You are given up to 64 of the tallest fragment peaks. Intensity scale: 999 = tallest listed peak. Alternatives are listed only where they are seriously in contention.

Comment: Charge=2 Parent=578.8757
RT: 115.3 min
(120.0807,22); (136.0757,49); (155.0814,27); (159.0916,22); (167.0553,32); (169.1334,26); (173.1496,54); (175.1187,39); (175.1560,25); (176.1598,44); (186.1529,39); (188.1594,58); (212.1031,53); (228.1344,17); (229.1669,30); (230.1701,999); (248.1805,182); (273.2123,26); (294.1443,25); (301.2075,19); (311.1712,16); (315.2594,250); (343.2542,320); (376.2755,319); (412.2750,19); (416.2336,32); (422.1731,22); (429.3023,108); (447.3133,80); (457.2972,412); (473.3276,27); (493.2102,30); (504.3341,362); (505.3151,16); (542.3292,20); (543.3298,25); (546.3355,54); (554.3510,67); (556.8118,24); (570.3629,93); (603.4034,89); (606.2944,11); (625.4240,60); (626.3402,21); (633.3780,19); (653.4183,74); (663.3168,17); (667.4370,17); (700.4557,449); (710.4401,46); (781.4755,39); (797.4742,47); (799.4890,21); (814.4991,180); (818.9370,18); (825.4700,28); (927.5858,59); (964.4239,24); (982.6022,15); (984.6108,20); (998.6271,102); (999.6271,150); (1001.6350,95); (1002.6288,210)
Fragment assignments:
* 376.2755 = y1
* 447.3133 = y2
* 504.3341 = y3
* 603.4034 = y4
* 700.4557 = y5
* 814.4991 = y6
* 343.2542 = b1
* 457.2972 = b2
* 554.3510 = b3
* 653.4183 = b4
* 710.4401 = b5
* 781.4755 = b6
* 797.4742 = y6-NH3
* 315.2594 = a1
* 429.3023 = a2
* 625.4240 = a4
* 570.3629 = precursor-NH3(2+)
* 212.1031 = internal NP
* 228.1344 = internal VGA
* 311.1712 = internal NPV
* 230.1701 = whole tag
Proposed peptides:
1. (+229.16)-LNPVGAK(+229.16): confident
Modified residues: a TMT 6/10/11-plex tag on the N-terminus and a TMT 6/10/11-plex tag on K7; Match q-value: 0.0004; Measured neutral mass: 1155.737 Da

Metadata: Biological source: Homo sapiens. The digestion used trypsin. For these measurements the instrument was Q Exactive and fragmentation was done by HCD.